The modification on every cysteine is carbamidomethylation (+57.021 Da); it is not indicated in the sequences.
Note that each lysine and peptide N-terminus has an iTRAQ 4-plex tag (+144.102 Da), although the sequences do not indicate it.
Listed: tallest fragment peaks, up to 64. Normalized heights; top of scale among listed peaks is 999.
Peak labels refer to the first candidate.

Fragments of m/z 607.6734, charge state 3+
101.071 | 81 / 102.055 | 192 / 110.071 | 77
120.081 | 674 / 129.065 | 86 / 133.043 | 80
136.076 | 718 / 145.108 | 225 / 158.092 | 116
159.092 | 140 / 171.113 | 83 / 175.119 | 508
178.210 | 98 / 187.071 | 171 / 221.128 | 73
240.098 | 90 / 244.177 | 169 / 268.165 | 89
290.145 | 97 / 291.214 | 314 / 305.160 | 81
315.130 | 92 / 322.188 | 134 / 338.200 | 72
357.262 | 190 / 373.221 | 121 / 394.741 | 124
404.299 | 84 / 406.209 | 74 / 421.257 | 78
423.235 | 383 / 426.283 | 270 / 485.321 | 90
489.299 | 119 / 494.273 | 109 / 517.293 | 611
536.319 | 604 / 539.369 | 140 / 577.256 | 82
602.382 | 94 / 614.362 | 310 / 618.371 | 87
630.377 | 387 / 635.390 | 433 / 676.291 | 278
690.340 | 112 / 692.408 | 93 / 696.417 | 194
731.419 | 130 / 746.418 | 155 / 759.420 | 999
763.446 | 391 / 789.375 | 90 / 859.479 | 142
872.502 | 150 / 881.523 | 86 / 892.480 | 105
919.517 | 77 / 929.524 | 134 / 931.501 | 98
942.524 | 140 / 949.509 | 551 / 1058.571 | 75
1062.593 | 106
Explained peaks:
| m/z | ion |
|---|---|
| 175.119 | y1 +R |
| 322.188 | y2 +F |
| 423.235 | y3 +T |
| 536.319 | y4 +L |
| 635.390 | y5 +V |
| 763.446 | y6 +Q |
| 892.480 | y7 +E |
| 949.509 | y8 +G |
| 1062.593 | y9 +L |
| 244.177 | b1 +V |
| 357.262 | b2 +L |
| 517.293 | b3 +C |
| 630.377 | b4 +L |
| 759.420 | b5 +E |
| 872.502 | b6 +L |
| 929.524 | b7 +G |
| 1058.571 | b8 +E |
| 158.092 | y1-NH3 |
| 305.160 | y2-NH3 |
| 406.209 | y3-NH3 |
| 746.418 | y6-NH3 |
| 373.221 | y6-H2O²⁺ |
| 931.501 | y8-H2O |
| 489.299 | a3 |
| 602.382 | a4 |
| 731.419 | a5 |
| 171.113 | LG internal |
| 187.071 | GE internal |
| 315.130 | GEQ internal |
| 101.071 | imm. Q |
| 102.055 | imm. E |
| 120.081 | imm. F |
| 133.043 | imm. C(cam) |
| 145.108 | tag ion |
ID: VLCLELGEQVLTFR
Certainty: firm, 99%
Modifications: only the fixed ones
Molecular formula: C79[13C]3H137N20[15N]O23S
Matched intensity: 66%
Cleavages seen: 13 of 13
Precursor neutral mass: 1819.998 Da
Stretches of unproven order: none

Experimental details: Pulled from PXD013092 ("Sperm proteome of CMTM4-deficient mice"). The sample derives from Mus musculus. Conditions of this sample: material: sperm; itraq mix: Cmtm4 knockout and wild type. Peptides were generated by digestion with trypsin. The peptides were measured on Q Exactive.